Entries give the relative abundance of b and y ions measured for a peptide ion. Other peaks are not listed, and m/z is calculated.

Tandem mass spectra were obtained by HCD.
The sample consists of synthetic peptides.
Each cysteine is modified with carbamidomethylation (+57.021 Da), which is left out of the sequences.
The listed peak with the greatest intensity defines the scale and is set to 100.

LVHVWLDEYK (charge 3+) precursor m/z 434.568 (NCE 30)
147.113:60.0 (y(1))
310.176:81.0 (y(2))
318.187:17.0 (b(5)(2+))
350.219:75.0 (b(3))
439.219:23.0 (y(3))
449.287:54.0 (b(4))
545.272:30.0 (y(8)(2+))
554.246:100.0 (y(4))
594.806:27.0 (y(9)(2+))
635.366:37.0 (b(5))
667.330:56.0 (y(5))
853.409:34.0 (y(6))
952.477:43.0 (y(7))

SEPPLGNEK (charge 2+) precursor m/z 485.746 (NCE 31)
147.113:2.0 (y(1))
217.082:12.0 (b(2))
329.182:16.0 (y(6)(2+))
377.708:100.0 (y(7)(2+))
447.220:4.0 (y(4))
560.304:4.0 (y(5))
657.357:28.0 (y(6))
754.409:34.0 (y(7))

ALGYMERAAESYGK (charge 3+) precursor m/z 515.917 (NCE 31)
147.113:5.0 (y(1))
185.128:11.0 (b(2))
204.134:13.0 (y(2))
242.150:2.0 (b(3))
367.198:4.0 (y(3))
441.227:1.0 (y(8)(2+))
454.230:6.0 (y(4))
505.749:2.0 (y(9)(2+))
571.269:10.0 (y(10)(2+))
583.272:1.0 (y(5))
652.801:8.0 (y(11)(2+))
654.309:1.0 (y(6))
681.311:100.0 (y(12)(2+))
725.346:1.0 (y(7))
737.853:7.0 (y(13)(2+))
1141.531:2.0 (y(10))

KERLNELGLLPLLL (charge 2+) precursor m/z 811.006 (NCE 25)
245.186:9.0 (y(2))
455.323:71.0 (y(4))
527.306:5.0 (b(9)(2+))
568.407:9.0 (y(5))
583.848:22.0 (b(10)(2+))
632.375:21.0 (b(11)(2+))
641.373:1.0 (b(5))
688.917:73.0 (b(12)(2+))
738.512:1.0 (y(7))
745.459:100.0 (b(13)(2+))
770.416:2.0 (b(6))
883.500:4.0 (b(7))
1053.605:9.0 (b(9))
1166.689:53.0 (b(10))
1376.826:2.0 (b(12))

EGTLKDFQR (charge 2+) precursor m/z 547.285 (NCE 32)
175.119:23.0 (y(1))
187.071:8.0 (b(2))
288.119:32.0 (b(3))
303.178:8.0 (y(2))
347.188:20.0 (y(5)(2+))
401.203:2.0 (b(4))
403.730:19.0 (y(6)(2+))
450.246:57.0 (y(3))
454.253:23.0 (y(7)(2+))
482.764:43.0 (y(8)(2+))
565.273:100.0 (y(4))
644.325:7.0 (b(6))
693.368:100.0 (y(5))
791.393:1.0 (b(7))
806.452:31.0 (y(6))
907.500:7.0 (y(7))
919.452:3.0 (b(8))
964.521:3.0 (y(8))

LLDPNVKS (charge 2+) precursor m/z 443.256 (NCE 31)
227.175:26.0 (b(2))
234.145:20.0 (y(2))
272.658:6.0 (y(5)(2+))
333.213:8.0 (y(3))
342.202:11.0 (b(3))
447.256:7.0 (y(4))
544.309:100.0 (y(5))
659.336:46.0 (y(6))
772.420:18.0 (y(7))

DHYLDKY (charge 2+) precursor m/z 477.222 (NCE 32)
182.081:25.0 (y(1))
253.093:100.0 (b(2))
310.176:16.0 (y(2))
416.156:53.0 (b(3))
425.203:9.0 (y(3))
529.241:13.0 (b(4))
538.287:8.0 (y(4))
644.267:20.0 (b(5))
701.350:15.0 (y(5))

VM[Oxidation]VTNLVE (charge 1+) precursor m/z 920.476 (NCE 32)
247.111:100.0 (b(2))
346.180:57.0 (b(3))
447.227:22.0 (b(4))
561.270:25.0 (b(5))
674.354:65.0 (b(6))
773.423:10.0 (b(7))

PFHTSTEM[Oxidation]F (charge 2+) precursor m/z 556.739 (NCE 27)
166.086:39.0 (y(1))
245.128:7.0 (b(2))
313.122:54.0 (y(2))
336.161:2.0 (b(6)(2+))
382.187:17.0 (b(3))
400.682:43.0 (b(7)(2+))
474.200:100.0 (b(8)(2+))
483.235:18.0 (b(4))
543.212:3.0 (y(4))
570.267:10.0 (b(5))
630.244:4.0 (y(5))
671.315:12.0 (b(6))
731.292:4.0 (y(6))
800.357:61.0 (b(7))
868.351:3.0 (y(7))
947.393:36.0 (b(8))
1015.419:2.0 (y(8))